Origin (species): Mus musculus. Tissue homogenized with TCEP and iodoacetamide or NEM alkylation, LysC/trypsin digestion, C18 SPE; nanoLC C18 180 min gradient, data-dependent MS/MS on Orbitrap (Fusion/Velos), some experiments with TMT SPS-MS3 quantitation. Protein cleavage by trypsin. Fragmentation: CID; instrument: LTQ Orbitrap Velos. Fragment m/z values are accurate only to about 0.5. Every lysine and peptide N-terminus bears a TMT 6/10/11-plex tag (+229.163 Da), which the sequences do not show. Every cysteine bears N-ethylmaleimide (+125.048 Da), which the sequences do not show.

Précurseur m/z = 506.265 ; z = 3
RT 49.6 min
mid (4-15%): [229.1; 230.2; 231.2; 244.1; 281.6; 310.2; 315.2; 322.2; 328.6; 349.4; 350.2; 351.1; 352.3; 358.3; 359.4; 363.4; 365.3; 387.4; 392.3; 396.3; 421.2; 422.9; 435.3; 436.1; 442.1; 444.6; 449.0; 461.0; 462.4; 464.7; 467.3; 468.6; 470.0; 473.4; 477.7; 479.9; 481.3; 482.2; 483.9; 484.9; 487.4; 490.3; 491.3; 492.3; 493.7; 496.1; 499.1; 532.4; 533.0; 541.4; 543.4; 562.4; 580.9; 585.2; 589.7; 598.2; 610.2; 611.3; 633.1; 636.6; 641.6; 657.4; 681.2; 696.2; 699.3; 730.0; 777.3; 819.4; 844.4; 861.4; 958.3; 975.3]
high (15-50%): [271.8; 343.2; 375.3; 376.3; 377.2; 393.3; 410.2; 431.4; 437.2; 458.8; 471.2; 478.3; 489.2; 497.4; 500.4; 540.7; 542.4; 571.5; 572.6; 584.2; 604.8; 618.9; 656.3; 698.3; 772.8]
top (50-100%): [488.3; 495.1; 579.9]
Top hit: QLANYNFDFR - near certain
PTMs: only the fixed ones | Elemental formula: C67[13C]4H102N17[15N]O19 | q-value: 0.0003 | Protein match: Phosphatidylserine lipase ABHD16A (Abhd16a, Q9Z1Q2) | Measured neutral mass: 1515.773 Da | Residues whose order the peaks leave open: F9-R10
What each peak is: y2 322.2, b1 358.3, b5++ 410.2, y6++ 431.4, y3 437.2, b6++ 467.3, b2 471.2, y7++ 488.3, p-H2O+++ 500.4, b7++ 540.7, b3 542.4, b3 isotope 543.4, y4 584.2, y4 isotope 585.2, b4 656.3, b4 isotope 657.4, y5 698.3, y5 isotope 699.3, b5 819.4, y6 861.4, y7 975.3